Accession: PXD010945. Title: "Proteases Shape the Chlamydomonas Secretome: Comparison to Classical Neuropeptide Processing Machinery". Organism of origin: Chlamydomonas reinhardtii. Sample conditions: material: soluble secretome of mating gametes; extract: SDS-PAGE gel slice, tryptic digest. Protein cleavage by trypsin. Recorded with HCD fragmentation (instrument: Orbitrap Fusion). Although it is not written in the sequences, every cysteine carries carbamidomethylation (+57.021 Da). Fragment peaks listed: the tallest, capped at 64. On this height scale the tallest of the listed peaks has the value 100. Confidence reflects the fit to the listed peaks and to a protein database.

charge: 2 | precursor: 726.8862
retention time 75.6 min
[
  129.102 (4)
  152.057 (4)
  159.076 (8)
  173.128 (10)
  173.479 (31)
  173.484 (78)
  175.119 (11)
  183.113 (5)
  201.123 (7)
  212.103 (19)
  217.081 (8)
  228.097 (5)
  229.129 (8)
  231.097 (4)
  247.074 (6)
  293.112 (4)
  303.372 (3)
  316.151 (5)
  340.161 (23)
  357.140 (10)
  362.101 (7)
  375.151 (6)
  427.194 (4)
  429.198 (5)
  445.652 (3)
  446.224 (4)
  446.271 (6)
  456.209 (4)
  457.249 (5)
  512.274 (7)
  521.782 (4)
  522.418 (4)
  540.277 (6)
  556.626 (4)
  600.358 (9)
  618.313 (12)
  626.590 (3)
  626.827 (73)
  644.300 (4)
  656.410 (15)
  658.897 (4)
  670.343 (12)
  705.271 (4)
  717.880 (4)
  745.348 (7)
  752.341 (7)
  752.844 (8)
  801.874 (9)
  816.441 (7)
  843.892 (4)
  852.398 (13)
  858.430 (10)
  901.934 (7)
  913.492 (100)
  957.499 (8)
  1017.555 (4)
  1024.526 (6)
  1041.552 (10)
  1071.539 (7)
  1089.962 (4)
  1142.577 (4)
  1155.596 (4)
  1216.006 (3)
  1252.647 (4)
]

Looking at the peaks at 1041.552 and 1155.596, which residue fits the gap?
A gap of 114.044 fits asparagine (N), residue mass 114.043.

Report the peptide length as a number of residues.
13 amino acid residues.

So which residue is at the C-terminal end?
Arginine (R)

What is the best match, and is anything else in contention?
LSPNQPCPLSALR
Reliability: almost certain
Lower-ranked matches: nothing close

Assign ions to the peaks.
159.076 = int SA | 173.128 = a2 | 175.119 = y1 | 183.113 = b2-18 | 201.123 = b2 | 212.103 = int PN | 340.161 = int PNQ | 427.194 = int SPNQ | 446.271 = y4 | 457.249 = y8^2+ | 512.274 = y9-18^2+ | 540.277 = b5 | 618.313 = y11-17^2+ | 626.827 = y11^2+ | 656.410 = y6 | 670.343 = y12^2+ | 717.880 = prec-18^2+ | 816.441 = y7 | 913.492 = y8 | 1024.526 = y9-17 | 1041.552 = y9 | 1155.596 = y10 | 1252.647 = y11

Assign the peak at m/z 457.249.
m/z 457.249 represents y8^2+, namely the last 8 residues (PCPLSALR), charge 2+.

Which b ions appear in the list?
b2 and b5.

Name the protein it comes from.
Acireductone dioxygenase (CHLRE_12g542850v5, A8IY04), residues 42 to 54.